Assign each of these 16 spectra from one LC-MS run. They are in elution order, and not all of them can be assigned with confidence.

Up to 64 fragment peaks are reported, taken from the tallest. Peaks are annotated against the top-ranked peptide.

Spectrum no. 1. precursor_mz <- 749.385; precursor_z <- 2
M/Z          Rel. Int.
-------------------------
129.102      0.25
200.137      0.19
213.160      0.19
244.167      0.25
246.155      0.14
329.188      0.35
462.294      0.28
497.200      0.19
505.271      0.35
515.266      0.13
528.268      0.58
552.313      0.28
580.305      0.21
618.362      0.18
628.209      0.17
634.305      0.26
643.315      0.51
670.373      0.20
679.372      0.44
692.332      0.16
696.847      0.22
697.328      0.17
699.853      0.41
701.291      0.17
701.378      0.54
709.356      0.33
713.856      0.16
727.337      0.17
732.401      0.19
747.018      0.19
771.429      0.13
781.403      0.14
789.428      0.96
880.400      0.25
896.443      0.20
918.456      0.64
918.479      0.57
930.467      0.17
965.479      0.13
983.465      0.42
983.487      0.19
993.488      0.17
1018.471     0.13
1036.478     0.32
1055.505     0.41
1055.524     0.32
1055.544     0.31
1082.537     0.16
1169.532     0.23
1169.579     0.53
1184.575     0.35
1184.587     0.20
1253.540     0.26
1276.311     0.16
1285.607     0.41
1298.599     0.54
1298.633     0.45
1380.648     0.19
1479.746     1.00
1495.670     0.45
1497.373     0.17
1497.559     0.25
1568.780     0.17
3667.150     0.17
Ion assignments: 213.160 is b2+, 246.155 is y2+, 329.188 is y3-H2O+, 497.200 is int TEHE, 505.271 is y5+, 528.268 is y10++, 552.313 is a5+, 580.305 is b5+, 618.362 is y6+, 634.305 is y12-H2O++, 643.315 is y12++, 699.853 is y13++, 709.356 is b6+, 732.401 is y7+, 789.428 is y8+, 880.400 is b8+, 918.456 is y9+, 993.488 is b9+, 1055.524 is y10+, 1184.575 is y11+, 1285.607 is y12+
Match: VLTEHEGNISATAR
Reliability: confident
PTMs: none

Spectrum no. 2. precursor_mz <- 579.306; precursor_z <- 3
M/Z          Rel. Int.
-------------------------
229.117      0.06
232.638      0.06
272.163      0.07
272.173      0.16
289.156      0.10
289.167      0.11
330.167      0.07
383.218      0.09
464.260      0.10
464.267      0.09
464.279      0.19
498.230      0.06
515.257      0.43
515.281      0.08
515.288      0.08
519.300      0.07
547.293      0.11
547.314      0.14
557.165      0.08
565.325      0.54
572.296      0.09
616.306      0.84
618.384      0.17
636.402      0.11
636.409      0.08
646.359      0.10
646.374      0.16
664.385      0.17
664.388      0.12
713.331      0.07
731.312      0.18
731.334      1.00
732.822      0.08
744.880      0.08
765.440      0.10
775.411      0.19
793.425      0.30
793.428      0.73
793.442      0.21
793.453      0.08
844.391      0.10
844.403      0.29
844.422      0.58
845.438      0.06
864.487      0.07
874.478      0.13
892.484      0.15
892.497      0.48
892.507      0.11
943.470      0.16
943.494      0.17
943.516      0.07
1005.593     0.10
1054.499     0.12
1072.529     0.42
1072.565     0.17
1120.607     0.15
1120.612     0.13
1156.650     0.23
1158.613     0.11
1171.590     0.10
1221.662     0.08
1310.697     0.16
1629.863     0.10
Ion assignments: 229.117 is int VE, 232.638 is b4++, 289.167 is y2+, 330.167 is int TVE, 464.267 is b4+, 498.230 is y4-NH3+, 515.257 is y4+, 547.314 is b5-H2O+, 565.325 is b5+, 616.306 is y5+, 646.374 is b6-H2O+, 664.388 is b6+, 713.331 is y6-H2O+, 731.334 is y6+, 765.440 is a7+, 775.411 is b7-H2O+, 793.428 is b7+, 844.422 is y7+, 874.478 is b8-H2O+, 892.497 is b8+, 943.494 is y8+, 1005.593 is b9+, 1054.499 is y9-H2O+, 1072.529 is y9+, 1120.612 is b10+, 1171.590 is y10+, 1221.662 is b11+
Match: RIGHTVEVLDTPENR
Reliability: confident
PTMs: none

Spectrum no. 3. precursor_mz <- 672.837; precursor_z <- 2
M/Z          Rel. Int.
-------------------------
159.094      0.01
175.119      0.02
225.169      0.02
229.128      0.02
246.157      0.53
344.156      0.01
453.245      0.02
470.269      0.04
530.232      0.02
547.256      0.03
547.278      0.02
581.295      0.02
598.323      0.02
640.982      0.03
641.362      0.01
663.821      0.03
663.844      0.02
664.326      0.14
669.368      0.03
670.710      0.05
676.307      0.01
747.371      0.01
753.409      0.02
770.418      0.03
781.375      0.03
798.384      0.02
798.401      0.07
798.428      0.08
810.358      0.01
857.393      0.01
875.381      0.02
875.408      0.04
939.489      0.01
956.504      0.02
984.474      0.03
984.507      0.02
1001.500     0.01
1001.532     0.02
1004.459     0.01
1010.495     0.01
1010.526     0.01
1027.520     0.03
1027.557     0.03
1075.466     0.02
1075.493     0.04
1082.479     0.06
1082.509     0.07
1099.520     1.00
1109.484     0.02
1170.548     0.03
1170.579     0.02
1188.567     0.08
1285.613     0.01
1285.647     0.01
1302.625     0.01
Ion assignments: 159.094 is Imm-W, 175.119 is y1+, 229.128 is y2-NH3+, 246.157 is y2+, 344.156 is y3-NH3+, 453.245 is b4-NH3+, 470.269 is b4+, 530.232 is y4-NH3+, 547.256 is y4+, 581.295 is b5-NH3+, 598.323 is b5+, 663.821 is precursor-H2O++, 664.326 is precursor-NH3++, 669.368 is b6+, 676.307 is y5+, 770.418 is a7+, 781.375 is b7-NH3+, 798.401 is b7+, 857.393 is y7-H2O+, 875.408 is y7+, 984.474 is b8+, 1004.459 is y8+, 1075.493 is y9+, 1082.479 is b9-NH3+, 1099.520 is b9+, 1170.548 is b10+, 1188.567 is y10+
Match: RLAEQAEWDAR
Reliability: confident
PTMs: none

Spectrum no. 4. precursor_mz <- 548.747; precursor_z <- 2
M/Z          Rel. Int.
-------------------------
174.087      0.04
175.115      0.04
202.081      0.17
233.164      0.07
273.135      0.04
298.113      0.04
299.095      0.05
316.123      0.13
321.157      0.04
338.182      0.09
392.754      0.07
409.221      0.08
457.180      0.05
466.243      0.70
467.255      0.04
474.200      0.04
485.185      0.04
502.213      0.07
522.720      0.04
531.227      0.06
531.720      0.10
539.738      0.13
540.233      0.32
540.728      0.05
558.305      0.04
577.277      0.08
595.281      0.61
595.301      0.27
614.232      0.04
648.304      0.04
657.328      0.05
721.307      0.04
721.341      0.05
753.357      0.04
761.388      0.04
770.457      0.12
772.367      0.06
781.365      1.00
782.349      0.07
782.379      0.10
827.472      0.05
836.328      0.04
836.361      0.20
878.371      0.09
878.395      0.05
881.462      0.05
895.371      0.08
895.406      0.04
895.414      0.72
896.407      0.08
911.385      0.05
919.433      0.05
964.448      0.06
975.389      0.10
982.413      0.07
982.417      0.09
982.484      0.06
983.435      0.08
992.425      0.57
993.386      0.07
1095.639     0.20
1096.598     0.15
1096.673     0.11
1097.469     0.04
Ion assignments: 174.087 is a2+, 175.115 is y1+, 202.081 is b2+, 298.113 is b3-H2O+, 299.095 is b3-NH3+, 316.123 is b3+, 321.157 is y2-NH3+, 338.182 is y2+, 409.221 is y3+, 466.243 is y4+, 485.185 is b4-NH3+, 502.213 is b4+, 539.738 is precursor-H2O++, 540.233 is precursor-NH3++, 577.277 is y5-H2O+, 595.281 is y5+, 614.232 is b5-NH3+, 781.365 is y6+, 878.371 is y7-NH3+, 895.406 is y7+
Match: NSNWEGAYR
Reliability: confident
PTMs: none

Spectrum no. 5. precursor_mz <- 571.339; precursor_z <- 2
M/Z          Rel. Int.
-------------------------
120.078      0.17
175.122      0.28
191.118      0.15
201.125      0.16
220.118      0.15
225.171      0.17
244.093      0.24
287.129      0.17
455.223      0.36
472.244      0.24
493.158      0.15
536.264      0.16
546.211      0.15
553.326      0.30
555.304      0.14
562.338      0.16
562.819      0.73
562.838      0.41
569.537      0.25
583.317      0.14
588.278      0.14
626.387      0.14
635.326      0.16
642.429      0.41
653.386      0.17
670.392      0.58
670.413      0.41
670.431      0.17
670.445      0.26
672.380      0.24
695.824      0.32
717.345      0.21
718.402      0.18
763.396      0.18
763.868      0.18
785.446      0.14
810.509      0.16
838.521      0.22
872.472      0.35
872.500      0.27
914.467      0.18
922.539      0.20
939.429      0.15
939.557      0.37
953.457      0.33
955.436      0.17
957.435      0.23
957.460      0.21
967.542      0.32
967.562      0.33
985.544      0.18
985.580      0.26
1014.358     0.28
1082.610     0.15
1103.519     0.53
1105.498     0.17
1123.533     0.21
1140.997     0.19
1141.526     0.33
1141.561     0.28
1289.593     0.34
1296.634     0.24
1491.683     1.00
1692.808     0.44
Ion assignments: 175.122 is y1+, 287.129 is y2-NH3+, 455.223 is y4-NH3+, 472.244 is y4+, 562.338 is precursor-H2O++, 562.819 is precursor-NH3++, 653.386 is b6-NH3+, 670.431 is b6+, 672.380 is y6+, 785.446 is y7+, 838.521 is b8+, 872.472 is y8+, 967.562 is b9+, 985.580 is y9+
Match: RLSITVPAER
Reliability: confident
PTMs: none

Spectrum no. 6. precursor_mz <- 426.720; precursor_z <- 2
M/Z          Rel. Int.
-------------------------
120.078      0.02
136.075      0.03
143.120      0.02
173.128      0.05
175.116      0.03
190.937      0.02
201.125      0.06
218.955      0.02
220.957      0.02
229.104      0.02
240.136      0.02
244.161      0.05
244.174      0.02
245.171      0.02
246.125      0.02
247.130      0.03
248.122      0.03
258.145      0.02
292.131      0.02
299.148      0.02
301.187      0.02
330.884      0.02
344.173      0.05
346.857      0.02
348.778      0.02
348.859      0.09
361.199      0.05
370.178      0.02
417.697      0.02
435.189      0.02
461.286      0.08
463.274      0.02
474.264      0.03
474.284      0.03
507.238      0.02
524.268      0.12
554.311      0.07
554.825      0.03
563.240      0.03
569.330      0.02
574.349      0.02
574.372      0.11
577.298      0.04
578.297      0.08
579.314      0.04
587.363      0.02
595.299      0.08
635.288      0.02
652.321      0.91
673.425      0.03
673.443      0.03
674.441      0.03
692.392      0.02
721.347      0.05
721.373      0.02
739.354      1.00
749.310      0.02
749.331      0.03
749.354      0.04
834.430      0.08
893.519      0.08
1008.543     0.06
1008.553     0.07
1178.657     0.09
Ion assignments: 136.075 is Imm-Y, 173.128 is a2+, 175.116 is y1+, 201.125 is b2+, 240.136 is b3-H2O+, 258.145 is b3+, 292.131 is int GAY, 344.173 is y2-NH3+, 361.199 is y2+, 370.178 is y6++, 507.238 is y3-NH3+, 524.268 is y3+, 595.299 is y4+, 652.321 is y5+, 721.347 is y6-H2O+, 739.354 is y6+
Match: LSGAYWR
Reliability: confident
PTMs: none

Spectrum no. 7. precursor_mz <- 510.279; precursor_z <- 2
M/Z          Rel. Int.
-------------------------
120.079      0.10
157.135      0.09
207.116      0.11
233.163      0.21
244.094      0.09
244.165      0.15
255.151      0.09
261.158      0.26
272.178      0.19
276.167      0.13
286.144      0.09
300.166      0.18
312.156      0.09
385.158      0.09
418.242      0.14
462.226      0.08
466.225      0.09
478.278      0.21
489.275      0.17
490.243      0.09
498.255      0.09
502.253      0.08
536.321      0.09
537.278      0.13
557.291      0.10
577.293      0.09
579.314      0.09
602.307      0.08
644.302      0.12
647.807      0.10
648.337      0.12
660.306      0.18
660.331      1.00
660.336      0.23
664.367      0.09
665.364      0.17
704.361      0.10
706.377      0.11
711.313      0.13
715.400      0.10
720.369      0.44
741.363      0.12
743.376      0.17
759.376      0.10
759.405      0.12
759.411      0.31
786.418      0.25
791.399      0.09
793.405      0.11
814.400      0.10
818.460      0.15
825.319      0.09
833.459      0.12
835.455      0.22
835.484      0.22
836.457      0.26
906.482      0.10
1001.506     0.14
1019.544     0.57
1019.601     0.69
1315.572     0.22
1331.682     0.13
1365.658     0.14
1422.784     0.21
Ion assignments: 120.079 is Imm-F, 233.163 is a2+, 261.158 is b2+, 276.167 is y2+, 462.226 is y4+, 660.331 is y6+, 759.405 is y7+, 906.482 is y8+
Match: IFVPTADTR
Reliability: confident
PTMs: none

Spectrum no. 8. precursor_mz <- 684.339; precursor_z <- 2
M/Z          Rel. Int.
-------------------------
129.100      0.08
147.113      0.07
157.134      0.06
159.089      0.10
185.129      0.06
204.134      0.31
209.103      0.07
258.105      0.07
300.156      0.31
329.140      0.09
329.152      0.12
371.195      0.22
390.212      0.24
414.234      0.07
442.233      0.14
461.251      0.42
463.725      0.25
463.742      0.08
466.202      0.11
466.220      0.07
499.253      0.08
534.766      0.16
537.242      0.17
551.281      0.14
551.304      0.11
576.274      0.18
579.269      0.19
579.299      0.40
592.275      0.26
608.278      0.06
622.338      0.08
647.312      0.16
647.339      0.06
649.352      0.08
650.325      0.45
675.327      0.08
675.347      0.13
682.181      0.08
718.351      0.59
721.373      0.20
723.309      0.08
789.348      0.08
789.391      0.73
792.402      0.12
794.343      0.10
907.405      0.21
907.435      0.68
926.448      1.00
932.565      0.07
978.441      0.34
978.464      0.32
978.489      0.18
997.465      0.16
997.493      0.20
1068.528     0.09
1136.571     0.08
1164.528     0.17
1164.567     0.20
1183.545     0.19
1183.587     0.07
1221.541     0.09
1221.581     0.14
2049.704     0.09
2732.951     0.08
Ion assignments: 147.113 is y1+, 157.134 is a2+, 159.089 is Imm-W, 185.129 is b2+, 204.134 is y2+, 209.103 is int AH, 300.156 is b3+, 371.195 is b4+, 390.212 is y3+, 414.234 is a5+, 442.233 is b5+, 461.251 is y4+, 463.725 is y9++, 499.253 is y10++, 534.766 is y11++, 576.274 is y5+, 579.299 is b6+, 592.275 is y12++, 647.312 is y6+, 650.325 is b7+, 675.327 is precursor-H2O++, 718.351 is y7+, 721.373 is b8+, 789.391 is y8+, 792.402 is b9+, 907.435 is b10+, 926.448 is y9+, 978.464 is b11+, 997.493 is y10+, 1068.528 is y11+, 1164.528 is b12+, 1183.545 is y12+, 1221.581 is b13+
Match: ALDAAHAAADAWGK
Reliability: confident
PTMs: none

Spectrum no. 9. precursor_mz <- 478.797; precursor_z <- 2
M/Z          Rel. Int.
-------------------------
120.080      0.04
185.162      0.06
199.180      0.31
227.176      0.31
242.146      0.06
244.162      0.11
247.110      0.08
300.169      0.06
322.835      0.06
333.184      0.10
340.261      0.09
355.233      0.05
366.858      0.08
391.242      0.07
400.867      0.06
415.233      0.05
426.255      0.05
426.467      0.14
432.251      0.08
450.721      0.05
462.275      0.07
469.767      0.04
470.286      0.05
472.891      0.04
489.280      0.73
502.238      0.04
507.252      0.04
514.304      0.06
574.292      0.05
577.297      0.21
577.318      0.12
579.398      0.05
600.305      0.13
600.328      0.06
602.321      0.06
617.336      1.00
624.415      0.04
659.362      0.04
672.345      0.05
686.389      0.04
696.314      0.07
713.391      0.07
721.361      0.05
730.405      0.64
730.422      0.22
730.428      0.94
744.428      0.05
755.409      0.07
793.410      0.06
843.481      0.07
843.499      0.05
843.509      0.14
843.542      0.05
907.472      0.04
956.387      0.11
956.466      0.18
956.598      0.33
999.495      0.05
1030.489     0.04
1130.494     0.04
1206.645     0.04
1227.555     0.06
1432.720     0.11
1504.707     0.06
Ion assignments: 199.180 is a2+, 227.176 is b2+, 300.169 is y6-H2O++, 333.184 is y3+, 340.261 is b3+, 355.233 is int LIQ, 415.233 is y4-NH3+, 432.251 is y4+, 470.286 is precursor-NH3++, 489.280 is y5+, 600.305 is y6-NH3+, 617.336 is y6+, 624.415 is b6+, 713.391 is y7-NH3+, 730.422 is y7+, 843.509 is y8+
Match: LLIQGVGTR
Reliability: confident
PTMs: none

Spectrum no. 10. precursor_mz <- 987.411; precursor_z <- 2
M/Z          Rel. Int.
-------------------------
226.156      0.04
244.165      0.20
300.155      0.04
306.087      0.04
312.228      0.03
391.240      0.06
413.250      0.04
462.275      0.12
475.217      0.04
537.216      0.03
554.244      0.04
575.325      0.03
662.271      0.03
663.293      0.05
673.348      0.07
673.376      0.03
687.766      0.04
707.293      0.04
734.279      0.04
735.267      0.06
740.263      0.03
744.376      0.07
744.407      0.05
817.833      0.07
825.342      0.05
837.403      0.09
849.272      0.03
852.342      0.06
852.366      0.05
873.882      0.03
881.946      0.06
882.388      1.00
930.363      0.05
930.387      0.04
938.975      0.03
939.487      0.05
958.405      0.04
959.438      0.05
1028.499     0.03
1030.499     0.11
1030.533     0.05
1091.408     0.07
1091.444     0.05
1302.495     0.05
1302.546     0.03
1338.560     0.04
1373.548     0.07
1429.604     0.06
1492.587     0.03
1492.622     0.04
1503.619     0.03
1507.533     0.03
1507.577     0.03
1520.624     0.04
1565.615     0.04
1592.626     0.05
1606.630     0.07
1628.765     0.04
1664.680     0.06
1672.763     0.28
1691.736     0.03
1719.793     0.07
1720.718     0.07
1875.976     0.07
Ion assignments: 1338.560 is y12+
Match: SSEGQFGGAYLNDDNDER
Reliability: tentative

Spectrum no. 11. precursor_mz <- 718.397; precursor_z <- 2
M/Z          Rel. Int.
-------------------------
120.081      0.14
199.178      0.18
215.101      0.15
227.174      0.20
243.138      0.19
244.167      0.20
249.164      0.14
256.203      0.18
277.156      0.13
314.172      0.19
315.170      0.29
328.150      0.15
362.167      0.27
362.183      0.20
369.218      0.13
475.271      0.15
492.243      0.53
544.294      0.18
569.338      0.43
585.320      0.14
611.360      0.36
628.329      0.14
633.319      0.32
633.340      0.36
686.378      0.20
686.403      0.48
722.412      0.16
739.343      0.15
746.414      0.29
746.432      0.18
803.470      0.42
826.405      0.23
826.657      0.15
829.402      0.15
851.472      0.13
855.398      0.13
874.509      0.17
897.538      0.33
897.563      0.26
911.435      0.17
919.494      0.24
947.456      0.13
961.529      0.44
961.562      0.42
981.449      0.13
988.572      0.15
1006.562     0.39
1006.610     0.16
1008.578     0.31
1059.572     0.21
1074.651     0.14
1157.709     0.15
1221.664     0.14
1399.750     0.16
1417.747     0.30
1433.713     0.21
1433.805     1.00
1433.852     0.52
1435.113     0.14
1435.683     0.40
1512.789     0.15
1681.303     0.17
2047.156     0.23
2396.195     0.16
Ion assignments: 120.081 is Imm-F, 215.101 is b2+, 362.167 is b3+, 611.360 is y10++, 633.319 is y5+, 746.414 is y6+, 803.470 is b7+, 874.509 is y7+, 897.538 is y8-CH4SO+, 961.529 is y8+
Match: VDFLSKLPEM(+15.99)LK
Reliability: confident
PTMs: oxidation on M10

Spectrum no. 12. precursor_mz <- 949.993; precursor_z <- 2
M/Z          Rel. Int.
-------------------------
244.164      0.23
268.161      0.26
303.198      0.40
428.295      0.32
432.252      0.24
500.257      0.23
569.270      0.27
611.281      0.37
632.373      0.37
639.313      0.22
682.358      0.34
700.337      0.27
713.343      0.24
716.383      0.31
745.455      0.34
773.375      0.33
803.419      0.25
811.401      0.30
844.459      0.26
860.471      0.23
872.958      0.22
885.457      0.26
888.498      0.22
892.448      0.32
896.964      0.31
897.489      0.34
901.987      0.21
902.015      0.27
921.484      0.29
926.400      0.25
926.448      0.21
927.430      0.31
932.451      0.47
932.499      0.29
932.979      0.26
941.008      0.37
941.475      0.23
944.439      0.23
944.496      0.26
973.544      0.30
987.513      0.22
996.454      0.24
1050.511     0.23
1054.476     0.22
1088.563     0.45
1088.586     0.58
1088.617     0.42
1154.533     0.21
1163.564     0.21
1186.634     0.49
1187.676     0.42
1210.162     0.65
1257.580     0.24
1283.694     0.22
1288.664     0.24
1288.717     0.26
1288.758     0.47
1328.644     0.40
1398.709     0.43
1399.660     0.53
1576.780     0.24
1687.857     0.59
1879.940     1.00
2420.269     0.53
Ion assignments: 303.198 is y3+, 432.252 is y4+, 611.281 is b7+, 632.373 is y6+, 745.455 is y7+, 811.401 is b9+, 844.459 is y16++, 860.471 is y8+, 872.958 is y17++, 921.484 is y18++, 941.475 is precursor-NH3++, 973.544 is y9+, 1088.586 is y10+, 1154.533 is b12+, 1187.676 is y11+, 1288.717 is y12+, 1687.857 is y16+
Match: GPGPSSQTVDLDISLEGVK
Reliability: confident
PTMs: none

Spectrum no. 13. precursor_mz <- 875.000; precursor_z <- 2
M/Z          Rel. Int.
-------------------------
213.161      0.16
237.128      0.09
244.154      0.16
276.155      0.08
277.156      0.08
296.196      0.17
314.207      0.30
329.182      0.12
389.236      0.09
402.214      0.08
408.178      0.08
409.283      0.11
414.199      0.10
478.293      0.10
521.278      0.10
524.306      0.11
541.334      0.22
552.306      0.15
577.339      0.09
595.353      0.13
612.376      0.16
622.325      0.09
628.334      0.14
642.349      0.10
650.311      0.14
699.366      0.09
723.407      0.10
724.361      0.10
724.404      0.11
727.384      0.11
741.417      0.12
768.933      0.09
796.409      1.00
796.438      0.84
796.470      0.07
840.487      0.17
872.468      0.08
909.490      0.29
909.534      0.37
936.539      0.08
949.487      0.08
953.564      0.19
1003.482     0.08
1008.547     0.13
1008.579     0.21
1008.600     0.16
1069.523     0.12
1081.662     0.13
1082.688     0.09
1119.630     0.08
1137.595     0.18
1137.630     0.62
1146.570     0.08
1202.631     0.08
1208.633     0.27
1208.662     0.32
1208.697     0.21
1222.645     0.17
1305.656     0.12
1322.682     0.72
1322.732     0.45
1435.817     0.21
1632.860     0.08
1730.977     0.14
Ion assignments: 213.161 is b2+, 276.155 is y2+, 277.156 is int YL, 296.196 is b3-H2O+, 314.207 is b3+, 329.182 is int TLN, 389.236 is y3+, 409.283 is b4-H2O+, 414.199 is int NAEV, 521.278 is int IPFY, 524.306 is b5-NH3+, 541.334 is b5+, 552.306 is y4+, 595.353 is b6-NH3+, 612.376 is b6+, 699.366 is y5+, 723.407 is b7-H2O+, 741.417 is b7+, 768.933 is y13++, 796.438 is y6+, 840.487 is b8+, 909.490 is y7+, 936.539 is b9-NH3+, 953.564 is b9+, 1008.579 is y8+, 1119.630 is y9-H2O+, 1137.630 is y9+, 1208.662 is y10+, 1305.656 is y11-NH3+, 1322.682 is y11+
Match: LVTLNAEVIPFYLEK
Reliability: confident
PTMs: none

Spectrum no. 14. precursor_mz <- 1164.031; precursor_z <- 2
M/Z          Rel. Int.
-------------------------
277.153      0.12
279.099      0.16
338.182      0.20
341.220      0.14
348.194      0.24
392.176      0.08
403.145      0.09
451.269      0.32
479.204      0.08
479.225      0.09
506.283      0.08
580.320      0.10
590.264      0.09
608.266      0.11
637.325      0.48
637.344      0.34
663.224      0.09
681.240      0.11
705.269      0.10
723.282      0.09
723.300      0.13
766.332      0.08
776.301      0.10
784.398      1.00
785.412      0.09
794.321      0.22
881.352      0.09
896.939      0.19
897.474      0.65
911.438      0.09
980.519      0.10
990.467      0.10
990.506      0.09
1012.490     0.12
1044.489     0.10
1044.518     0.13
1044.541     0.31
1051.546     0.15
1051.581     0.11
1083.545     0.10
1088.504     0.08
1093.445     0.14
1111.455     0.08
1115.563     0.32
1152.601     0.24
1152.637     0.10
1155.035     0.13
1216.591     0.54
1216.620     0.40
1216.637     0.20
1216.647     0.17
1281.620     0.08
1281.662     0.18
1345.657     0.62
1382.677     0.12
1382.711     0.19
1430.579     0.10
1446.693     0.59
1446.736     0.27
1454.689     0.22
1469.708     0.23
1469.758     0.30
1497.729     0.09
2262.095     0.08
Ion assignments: 277.153 is int LY, 279.099 is b2+, 338.182 is y2+, 392.176 is b3+, 403.145 is int SEDA, 451.269 is y3+, 580.320 is y4+, 608.266 is b5+, 637.325 is y5+, 705.269 is b6-H2O+, 723.282 is b6+, 776.301 is b7-H2O+, 784.398 is y6+, 794.321 is b7+, 881.352 is b8+, 897.474 is y7+, 980.519 is y8-CH4SO+, 1044.518 is y8+, 1093.445 is b10-H2O+, 1111.455 is b10+, 1115.563 is y9+, 1152.601 is y10-CH4SO+, 1155.035 is precursor-H2O++, 1216.591 is y10+, 1345.657 is y11+, 1430.579 is b13+, 1446.693 is y12+
Match: YDLSEDASTETAM(+15.99)IFGELYR
Reliability: confident
PTMs: oxidation on M13

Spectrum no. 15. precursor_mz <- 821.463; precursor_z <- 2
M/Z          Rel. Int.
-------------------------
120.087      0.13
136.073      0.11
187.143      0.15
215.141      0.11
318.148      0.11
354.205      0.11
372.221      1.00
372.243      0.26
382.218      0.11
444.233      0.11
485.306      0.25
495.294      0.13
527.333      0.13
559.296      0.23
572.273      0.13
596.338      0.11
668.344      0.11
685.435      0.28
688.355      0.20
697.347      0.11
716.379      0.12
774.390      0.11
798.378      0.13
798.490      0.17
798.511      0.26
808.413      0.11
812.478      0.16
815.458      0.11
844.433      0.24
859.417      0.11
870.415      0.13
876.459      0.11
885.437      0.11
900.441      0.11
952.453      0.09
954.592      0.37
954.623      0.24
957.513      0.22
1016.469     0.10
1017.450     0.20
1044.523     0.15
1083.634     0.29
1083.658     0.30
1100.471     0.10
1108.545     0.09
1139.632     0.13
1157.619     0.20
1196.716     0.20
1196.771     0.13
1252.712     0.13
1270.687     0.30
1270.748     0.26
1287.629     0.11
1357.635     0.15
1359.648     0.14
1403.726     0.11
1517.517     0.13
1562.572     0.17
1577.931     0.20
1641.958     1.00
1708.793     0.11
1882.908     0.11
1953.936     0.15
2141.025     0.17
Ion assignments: 318.148 is int IGM(+15.99), 372.221 is y4+, 485.306 is y5+, 495.294 is b6-CH4SO+, 559.296 is b6+, 685.435 is y7+, 798.511 is y8+, 844.433 is b9+, 954.592 is y10+, 957.513 is b10+, 1044.523 is b11+, 1083.634 is y11+, 1139.632 is b12-H2O+, 1157.619 is b12+, 1196.716 is y12+, 1252.712 is b13-H2O+, 1270.687 is b13+
Match: AGIGM(+15.99)LEGVLSLIPGAK
Reliability: confident
PTMs: oxidation on M5

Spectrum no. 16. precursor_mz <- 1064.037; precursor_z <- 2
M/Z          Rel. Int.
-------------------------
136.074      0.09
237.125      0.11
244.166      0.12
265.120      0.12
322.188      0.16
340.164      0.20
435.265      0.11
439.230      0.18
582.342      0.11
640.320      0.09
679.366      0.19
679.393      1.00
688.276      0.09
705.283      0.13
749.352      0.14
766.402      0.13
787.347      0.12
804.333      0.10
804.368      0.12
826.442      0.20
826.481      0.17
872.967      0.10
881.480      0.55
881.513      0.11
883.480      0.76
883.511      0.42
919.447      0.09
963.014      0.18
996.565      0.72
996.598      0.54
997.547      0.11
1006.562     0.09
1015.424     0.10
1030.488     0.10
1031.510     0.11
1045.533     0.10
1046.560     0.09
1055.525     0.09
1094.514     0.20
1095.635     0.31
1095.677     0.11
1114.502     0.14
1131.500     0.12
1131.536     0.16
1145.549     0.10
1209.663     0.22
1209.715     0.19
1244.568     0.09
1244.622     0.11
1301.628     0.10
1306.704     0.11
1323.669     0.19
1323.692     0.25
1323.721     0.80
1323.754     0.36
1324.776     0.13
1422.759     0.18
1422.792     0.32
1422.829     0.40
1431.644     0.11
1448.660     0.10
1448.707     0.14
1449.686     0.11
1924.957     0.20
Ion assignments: 136.074 is Imm-Y, 322.188 is y2+, 340.164 is int PNQ, 435.265 is y3+, 439.230 is int PNQV, 582.342 is y4+, 679.393 is y5+, 705.283 is b6+, 804.368 is b7+, 872.967 is y15-NH3++, 881.480 is y15++, 883.480 is y7+, 963.014 is y16++, 996.565 is y8+, 1015.424 is b9-NH3+, 1055.525 is precursor-NH3++, 1095.635 is y9+, 1114.502 is b10-NH3+, 1131.500 is b10+, 1209.663 is y10+, 1244.568 is b11+, 1301.628 is b12+, 1306.704 is y11-NH3+, 1323.721 is y11+, 1422.792 is y12+, 1431.644 is b13-NH3+, 1448.660 is b13+
Match: SDYPNQVNNVLGFPFIFR
Reliability: confident
PTMs: none

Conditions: Digestion was done with trypsin. Spectrometer: Q Exactive HF.